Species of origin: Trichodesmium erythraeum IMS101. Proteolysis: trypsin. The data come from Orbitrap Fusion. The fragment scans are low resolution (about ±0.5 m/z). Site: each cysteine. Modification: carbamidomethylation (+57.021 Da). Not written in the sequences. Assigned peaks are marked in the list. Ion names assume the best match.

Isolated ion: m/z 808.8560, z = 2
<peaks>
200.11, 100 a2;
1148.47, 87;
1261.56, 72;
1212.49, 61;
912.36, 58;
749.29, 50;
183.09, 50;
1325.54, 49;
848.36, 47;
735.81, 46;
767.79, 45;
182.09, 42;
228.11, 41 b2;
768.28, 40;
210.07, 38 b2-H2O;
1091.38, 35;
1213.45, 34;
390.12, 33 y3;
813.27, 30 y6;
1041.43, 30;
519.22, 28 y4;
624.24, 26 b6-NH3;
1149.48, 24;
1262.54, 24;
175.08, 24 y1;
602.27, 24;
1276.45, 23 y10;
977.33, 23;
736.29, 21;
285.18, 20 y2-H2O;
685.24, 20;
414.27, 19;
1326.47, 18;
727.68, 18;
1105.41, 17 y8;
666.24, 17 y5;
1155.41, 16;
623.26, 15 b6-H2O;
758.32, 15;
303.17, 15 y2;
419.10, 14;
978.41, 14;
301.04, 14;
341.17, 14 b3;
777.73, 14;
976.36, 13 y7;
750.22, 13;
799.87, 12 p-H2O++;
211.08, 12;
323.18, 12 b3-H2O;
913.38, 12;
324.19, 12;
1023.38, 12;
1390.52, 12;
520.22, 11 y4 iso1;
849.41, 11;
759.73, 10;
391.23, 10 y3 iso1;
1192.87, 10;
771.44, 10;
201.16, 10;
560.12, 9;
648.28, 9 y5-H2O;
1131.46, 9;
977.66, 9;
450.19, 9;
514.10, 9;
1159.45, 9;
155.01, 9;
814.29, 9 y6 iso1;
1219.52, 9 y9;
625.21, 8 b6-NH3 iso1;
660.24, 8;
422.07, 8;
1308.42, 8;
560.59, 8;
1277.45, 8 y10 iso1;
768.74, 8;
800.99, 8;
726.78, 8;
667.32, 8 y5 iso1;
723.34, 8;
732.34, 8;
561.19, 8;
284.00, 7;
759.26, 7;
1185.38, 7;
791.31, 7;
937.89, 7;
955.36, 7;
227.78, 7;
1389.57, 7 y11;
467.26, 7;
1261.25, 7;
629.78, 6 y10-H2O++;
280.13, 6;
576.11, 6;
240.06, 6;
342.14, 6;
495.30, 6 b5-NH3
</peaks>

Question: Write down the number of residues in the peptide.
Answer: 13 residues.

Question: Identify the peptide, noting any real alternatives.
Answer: {"QVLGNEYM(+15.99)M(+15.99)ESQR": "99%"}

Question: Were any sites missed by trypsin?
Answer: Count: 0.

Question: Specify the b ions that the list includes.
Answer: b2 and b3.